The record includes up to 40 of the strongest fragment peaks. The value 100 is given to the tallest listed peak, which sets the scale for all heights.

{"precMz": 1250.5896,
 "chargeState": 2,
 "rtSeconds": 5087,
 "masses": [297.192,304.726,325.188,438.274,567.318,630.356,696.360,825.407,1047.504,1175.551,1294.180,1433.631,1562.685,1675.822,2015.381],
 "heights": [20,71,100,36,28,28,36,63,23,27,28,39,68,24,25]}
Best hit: [Delta:H(2)C(2)]-LGQLEEELEEEQSNSELLNDR
Estimated confidence: very likely, 90%
PTMs: an acetaldehyde adduct on the N-terminus; Theoretical neutral mass: 2499.1613 Da; Precursor mass error: +1.3 ppm; Backbone bonds with an ion: 10 of 20; Protein match: Myosin-14 (MYH14, Q7Z406); Protein positions: 1755-1775; Species: Homo sapiens; Observed mass: 2499.165 Da; Residues whose order the peaks leave open: L1-Q3, S13-E16, L17-R21
What each peak is:
630.36 y5+
1047.50 y9+
1175.55 y10+
1433.63 y12+
1562.69 y13+
325.19 b3+
438.27 b4+
567.32 b5+
696.36 b6+
825.41 b7+
297.19 a3+

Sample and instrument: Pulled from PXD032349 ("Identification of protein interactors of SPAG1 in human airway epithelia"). Taxonomy: Homo sapiens. Protein cleavage by trypsin. Note that the data were acquired on Q Exactive HF with HCD fragmentation.